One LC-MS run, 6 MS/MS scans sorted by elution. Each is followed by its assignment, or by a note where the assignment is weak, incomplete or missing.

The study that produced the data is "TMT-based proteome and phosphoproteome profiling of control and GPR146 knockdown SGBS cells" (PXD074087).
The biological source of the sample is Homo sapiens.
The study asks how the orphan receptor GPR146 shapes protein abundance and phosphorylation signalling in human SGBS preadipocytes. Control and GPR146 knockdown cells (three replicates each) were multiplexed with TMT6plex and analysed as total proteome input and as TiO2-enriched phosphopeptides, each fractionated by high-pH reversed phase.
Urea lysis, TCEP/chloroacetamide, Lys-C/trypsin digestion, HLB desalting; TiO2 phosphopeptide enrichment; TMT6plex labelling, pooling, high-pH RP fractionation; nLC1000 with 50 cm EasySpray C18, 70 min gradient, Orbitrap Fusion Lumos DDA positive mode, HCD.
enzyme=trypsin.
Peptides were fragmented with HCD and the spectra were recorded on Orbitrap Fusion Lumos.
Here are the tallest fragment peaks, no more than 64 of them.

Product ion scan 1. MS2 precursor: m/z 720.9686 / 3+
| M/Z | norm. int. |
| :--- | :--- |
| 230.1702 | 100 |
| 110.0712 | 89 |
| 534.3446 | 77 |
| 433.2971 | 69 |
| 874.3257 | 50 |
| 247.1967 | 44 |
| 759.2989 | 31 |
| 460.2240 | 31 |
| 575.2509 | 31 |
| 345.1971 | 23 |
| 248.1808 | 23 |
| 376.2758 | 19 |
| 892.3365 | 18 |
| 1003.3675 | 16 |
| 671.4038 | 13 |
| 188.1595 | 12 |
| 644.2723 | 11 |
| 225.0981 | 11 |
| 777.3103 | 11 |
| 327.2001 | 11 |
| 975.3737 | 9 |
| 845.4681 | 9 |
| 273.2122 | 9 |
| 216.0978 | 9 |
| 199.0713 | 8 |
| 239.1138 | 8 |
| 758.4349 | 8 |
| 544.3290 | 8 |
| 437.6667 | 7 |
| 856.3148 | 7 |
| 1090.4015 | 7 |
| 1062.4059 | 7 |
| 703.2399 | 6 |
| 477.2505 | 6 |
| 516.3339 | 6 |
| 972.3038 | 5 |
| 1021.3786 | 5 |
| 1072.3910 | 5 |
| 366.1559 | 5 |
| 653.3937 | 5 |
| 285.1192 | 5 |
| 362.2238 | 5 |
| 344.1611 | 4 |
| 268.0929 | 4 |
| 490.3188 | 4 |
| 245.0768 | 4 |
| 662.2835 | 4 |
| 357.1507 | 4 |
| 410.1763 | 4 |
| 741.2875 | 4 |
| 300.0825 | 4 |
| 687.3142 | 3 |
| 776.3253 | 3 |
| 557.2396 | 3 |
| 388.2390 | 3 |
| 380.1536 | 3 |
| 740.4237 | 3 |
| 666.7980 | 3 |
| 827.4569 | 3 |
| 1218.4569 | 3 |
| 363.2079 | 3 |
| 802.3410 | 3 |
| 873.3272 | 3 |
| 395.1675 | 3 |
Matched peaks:
* 376.2758 = y1 +K[TMT6plex]
* 433.2971 = y2 +G
* 534.3446 = y3 +T
* 671.4038 = y4 +H
* 758.4349 = y5 +S
* 845.4681 = y6 +S
* 345.1971 = b1 +[TMT6plex]-D
* 460.2240 = b2 +D
* 575.2509 = b3 +D
* 662.2835 = b4 +S
* 777.3103 = b5 +D
* 892.3365 = b6 +D
* 1021.3786 = b7 +E
* 516.3339 = y3-H2O
* 653.3937 = y4-H2O
* 327.2001 = y4-H2O++
* 740.4237 = y5-H2O
* 827.4569 = y6-H2O
* 557.2396 = b3-H2O
* 644.2723 = b4-H2O
* 759.2989 = b5-H2O
* 874.3257 = b6-H2O
* 1003.3675 = b7-H2O
* 1090.4015 = b8-H3PO4
* 1218.4569 = b9-H3PO4
* 216.0978 = internal QS
* 225.0981 = internal SH
* 239.1138 = internal HT
* 245.0768 = internal DE
* 110.0712 = immonium H
* 230.1702 = tag ion
Proposed peptides:
1) [TMT6plex]-DDDSDDES[Phospho]QSSHTGK[TMT6plex] (60%)
2) [TMT6plex]-DDDS[Phospho]DDESQSSHTGK[TMT6plex] (40%)
Positional isomers that this scan does not fully resolve.
Source protein: E3 UFM1-protein ligase 1 (UFL1, O94874); Taxon: Homo sapiens

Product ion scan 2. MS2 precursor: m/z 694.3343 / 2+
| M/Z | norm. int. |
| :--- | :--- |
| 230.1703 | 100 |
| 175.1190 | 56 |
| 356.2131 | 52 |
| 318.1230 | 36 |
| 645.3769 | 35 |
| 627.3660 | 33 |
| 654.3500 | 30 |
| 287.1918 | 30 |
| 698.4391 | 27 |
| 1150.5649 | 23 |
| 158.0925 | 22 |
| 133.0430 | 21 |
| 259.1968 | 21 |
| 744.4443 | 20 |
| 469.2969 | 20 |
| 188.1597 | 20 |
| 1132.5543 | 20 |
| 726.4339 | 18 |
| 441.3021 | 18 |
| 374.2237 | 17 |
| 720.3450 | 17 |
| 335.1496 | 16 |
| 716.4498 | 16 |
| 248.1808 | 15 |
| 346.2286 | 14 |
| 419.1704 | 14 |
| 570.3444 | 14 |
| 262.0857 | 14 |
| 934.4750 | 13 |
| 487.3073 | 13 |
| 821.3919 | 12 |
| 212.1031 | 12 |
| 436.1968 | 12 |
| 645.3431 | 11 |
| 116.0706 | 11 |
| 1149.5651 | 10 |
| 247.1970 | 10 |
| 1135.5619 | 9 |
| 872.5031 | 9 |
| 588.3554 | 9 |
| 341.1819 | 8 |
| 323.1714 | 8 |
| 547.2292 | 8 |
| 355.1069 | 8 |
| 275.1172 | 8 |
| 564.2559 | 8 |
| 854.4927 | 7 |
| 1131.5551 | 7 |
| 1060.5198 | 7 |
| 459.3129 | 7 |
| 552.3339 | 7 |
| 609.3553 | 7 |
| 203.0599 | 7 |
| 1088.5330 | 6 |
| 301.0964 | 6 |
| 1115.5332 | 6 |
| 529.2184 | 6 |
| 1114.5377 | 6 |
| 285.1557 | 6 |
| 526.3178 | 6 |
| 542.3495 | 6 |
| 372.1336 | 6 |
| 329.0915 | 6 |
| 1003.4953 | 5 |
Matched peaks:
* 175.1190 = y1 +R
* 335.1496 = y2 +C[Carbamidomethyl]
* 436.1968 = y3 +T
* 564.2559 = y4 +Q
* 720.3450 = y6 +GV
* 821.3919 = y7 +T
* 934.4750 = y8 +L
* 287.1918 = b1 +[TMT6plex]-G
* 158.0925 = y1-NH3
* 318.1230 = y2-NH3
* 419.1704 = y3-NH3
* 547.2292 = y4-NH3
* 1003.4953 = y9-H3PO4
* 356.2131 = b2-H3PO4
* 469.2969 = b3-H3PO4
* 570.3444 = b4-H3PO4
* 627.3660 = b5-H3PO4
* 726.4339 = b6-H3PO4
* 854.4927 = b7-H3PO4
* 259.1968 = a1
* 645.3431 = precursor-H3PO4++
* 262.0857 = internal TC[Carbamidomethyl]
* 285.1557 = internal GVQ
* 133.0430 = immonium C(cam)
* 230.1703 = tag ion
Proposed peptides:
1) [TMT6plex]-GS[Phospho]LTGVQTC[Carbamidomethyl]R (95%)
Theoretical neutral mass: 1386.6530 Da; Source protein: Endosialin (CD248, Q9HCU0); Taxon: Homo sapiens

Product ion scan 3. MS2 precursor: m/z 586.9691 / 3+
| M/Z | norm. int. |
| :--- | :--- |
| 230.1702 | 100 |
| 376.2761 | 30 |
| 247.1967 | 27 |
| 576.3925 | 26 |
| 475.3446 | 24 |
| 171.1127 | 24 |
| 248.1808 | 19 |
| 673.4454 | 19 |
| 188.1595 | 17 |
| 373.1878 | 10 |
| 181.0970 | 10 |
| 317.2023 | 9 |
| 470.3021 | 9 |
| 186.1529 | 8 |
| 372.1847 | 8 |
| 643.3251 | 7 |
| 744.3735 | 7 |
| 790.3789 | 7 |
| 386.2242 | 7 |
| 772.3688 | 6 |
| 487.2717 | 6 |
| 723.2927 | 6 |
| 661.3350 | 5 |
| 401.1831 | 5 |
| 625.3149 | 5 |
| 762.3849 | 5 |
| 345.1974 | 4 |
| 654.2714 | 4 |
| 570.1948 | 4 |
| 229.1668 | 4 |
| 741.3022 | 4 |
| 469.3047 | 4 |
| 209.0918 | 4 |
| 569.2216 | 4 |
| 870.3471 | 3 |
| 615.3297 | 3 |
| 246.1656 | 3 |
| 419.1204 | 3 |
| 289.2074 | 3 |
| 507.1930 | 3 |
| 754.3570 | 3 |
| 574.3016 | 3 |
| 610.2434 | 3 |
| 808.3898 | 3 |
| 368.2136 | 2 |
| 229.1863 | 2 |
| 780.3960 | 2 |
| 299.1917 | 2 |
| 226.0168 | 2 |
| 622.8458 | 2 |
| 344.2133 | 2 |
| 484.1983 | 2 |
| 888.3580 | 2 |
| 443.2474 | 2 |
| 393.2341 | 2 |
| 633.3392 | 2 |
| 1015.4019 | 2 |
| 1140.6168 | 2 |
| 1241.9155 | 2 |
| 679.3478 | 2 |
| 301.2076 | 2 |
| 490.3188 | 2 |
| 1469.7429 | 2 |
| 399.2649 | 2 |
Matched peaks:
* 376.2761 = y1 +K[TMT6plex]
* 475.3446 = y2 +V
* 576.3925 = y3 +T
* 673.4454 = y4 +P
* 317.2023 = b1 +[TMT6plex]-S
* 484.1983 = b2 +S[Phospho]
* 888.3580 = b6
* 386.2242 = b2-H3PO4
* 487.2717 = b3-H3PO4
* 574.3016 = b4-H3PO4
* 654.2714 = b4-H2O
* 661.3350 = b5-H3PO4
* 741.3022 = b5-H2O
* 790.3789 = b6-H3PO4
* 870.3471 = b6-H2O
* 289.2074 = a1
* 230.1702 = tag ion
Proposed peptides:
1) [TMT6plex]-SS[Phospho]TSSEPTPTVK[TMT6plex] (90%)
Theoretical neutral mass: 1757.8854 Da; Source protein: Cytospin-A (SPECC1L, Q69YQ0); Taxon: Homo sapiens

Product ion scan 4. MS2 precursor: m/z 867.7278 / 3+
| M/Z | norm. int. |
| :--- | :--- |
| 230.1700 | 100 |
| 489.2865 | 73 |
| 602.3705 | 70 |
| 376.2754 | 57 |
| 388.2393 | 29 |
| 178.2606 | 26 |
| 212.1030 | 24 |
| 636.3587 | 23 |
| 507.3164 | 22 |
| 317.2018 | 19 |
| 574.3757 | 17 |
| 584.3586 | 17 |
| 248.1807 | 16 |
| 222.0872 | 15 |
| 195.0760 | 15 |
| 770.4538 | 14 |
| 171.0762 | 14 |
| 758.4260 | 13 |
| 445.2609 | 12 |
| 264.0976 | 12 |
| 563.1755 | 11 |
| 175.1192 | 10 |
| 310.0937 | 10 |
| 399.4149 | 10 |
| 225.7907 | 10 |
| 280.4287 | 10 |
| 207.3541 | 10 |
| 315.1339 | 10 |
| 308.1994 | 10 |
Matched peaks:
* 376.2754 = y1 +K[TMT6plex]
* 507.3164 = y2 +M
* 636.3587 = y3 +E
* 317.2018 = b1 +[TMT6plex]-S
* 388.2393 = b2 +A
* 489.2865 = b3 +T
* 602.3705 = b4 +L
* 584.3586 = b4-H2O
* 758.4260 = b6-H3PO4
* 574.3757 = a4
* 230.1700 = tag ion
Proposed peptides:
1) [TMT6plex]-SATLSS[Phospho]TESTASEM[Oxidation]QEEMK[TMT6plex] (40%)
2) [TMT6plex]-SATLS[Phospho]STESTASEM[Oxidation]QEEMK[TMT6plex] (20%)
3) [TMT6plex]-SATLSSTES[Phospho]TASEM[Oxidation]QEEMK[TMT6plex] (10%)
4) [TMT6plex]-SATLSST[Phospho]ESTASEM[Oxidation]QEEMK[TMT6plex] (10%)
Positional isomers that this scan does not fully resolve.

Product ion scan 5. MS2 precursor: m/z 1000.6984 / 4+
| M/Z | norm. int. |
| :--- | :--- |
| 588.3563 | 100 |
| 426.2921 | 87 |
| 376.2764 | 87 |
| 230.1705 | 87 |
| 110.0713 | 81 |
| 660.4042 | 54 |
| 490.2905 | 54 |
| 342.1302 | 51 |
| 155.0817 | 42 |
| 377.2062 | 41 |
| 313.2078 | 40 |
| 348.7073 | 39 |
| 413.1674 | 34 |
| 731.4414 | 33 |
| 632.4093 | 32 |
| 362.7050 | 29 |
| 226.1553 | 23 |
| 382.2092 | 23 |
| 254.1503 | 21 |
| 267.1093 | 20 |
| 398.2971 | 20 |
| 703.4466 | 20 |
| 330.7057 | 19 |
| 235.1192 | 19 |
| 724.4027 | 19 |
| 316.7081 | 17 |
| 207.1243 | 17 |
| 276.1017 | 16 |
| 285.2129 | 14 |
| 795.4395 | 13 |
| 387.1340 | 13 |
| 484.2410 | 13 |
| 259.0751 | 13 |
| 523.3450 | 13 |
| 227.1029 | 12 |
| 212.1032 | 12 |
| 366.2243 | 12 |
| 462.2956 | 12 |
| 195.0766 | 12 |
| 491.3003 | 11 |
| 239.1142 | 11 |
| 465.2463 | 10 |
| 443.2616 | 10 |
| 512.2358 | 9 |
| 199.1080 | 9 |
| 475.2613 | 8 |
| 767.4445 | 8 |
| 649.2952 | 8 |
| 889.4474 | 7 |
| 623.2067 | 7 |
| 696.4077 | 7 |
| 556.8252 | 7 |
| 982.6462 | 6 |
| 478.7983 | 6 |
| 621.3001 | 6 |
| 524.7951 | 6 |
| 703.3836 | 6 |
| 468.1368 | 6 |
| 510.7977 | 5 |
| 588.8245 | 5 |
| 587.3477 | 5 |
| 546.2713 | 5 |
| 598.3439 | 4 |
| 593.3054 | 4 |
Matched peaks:
* 376.2764 = y1 +K[TMT6plex]
* 491.3003 = y2 +D
* 588.3563 = y3 +P
* 703.3836 = y4 +D
* 889.4474 = y6 +GE
* 377.2062 = b1 +[TMT6plex]-M[Oxidation]
* 490.2905 = b2 +L
* 587.3477 = b3 +P
* 724.4027 = b4 +H
* 362.7050 = b4++
* 795.4395 = b5 +A
* 475.2613 = b7++ +PG
* 524.7951 = b8++ +V
* 588.8245 = b9++ +Q
* 426.2921 = b2-CH4SO
* 523.3450 = b3-CH4SO
* 660.4042 = b4-CH4SO
* 731.4414 = b5-CH4SO
* 462.2956 = a2
* 696.4077 = a4
* 767.4445 = a5
* 254.1503 = internal PGV
* 342.1302 = internal PED
* 382.2092 = internal PGVQ
* 413.1674 = internal PEDA
* 512.2358 = internal PEDAV
* 649.2952 = internal PEDAVH
* 110.0713 = immonium H
* 230.1705 = tag ion
Proposed peptides:
1) [TMT6plex]-M[Oxidation]LPHAPGVQM[Oxidation]QAIPEDAVHEDS[Phospho]GDEDGEDPDK[TMT6plex] (90%)
Theoretical neutral mass: 3998.7593 Da; Source protein: Histone deacetylase 2 (HDAC2, Q92769); Taxon: Homo sapiens

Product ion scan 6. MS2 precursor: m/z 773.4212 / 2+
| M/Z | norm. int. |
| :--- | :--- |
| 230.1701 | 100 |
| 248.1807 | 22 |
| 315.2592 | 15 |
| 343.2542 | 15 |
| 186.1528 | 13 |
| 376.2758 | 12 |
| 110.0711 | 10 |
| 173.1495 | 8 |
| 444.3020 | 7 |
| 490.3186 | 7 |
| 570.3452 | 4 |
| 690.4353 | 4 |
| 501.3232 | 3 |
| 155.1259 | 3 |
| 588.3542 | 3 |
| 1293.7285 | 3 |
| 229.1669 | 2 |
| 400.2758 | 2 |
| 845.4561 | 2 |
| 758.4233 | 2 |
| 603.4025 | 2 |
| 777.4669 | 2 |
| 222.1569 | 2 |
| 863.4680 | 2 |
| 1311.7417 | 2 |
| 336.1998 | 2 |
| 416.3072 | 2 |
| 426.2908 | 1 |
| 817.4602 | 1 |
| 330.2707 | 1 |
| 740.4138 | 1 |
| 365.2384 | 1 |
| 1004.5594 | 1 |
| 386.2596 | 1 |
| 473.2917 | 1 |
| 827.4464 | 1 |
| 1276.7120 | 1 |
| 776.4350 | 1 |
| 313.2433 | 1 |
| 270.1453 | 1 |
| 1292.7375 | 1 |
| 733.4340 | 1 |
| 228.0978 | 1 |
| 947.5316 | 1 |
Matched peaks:
* 376.2758 = y1 +K[TMT6plex]
* 490.3186 = y2 +N
* 603.4025 = y3 +L
* 690.4353 = y4 +S
* 777.4669 = y5 +S
* 343.2542 = b1 +[TMT6plex]-L
* 444.3020 = b2 +T
* 501.3232 = b3 +G
* 588.3542 = b4 +S
* 473.2917 = y2-NH3
* 947.5316 = y7-H3PO4
* 1004.5594 = y8-H3PO4
* 426.2908 = b2-H2O
* 570.3452 = b4-H2O
* 758.4233 = b6-H3PO4
* 845.4561 = b7-H3PO4
* 315.2592 = a1
* 416.3072 = a2
* 230.1701 = tag ion
Proposed peptides:
1) [TMT6plex]-LTGST[Phospho]SSLNK[TMT6plex] (70%)
2) [TMT6plex]-LTGS[Phospho]TSSLNK[TMT6plex] (25%)
Positional isomers that this scan does not fully resolve.
Source protein: Exocyst complex component 1 (EXOC1, Q9NV70); Taxon: Homo sapiens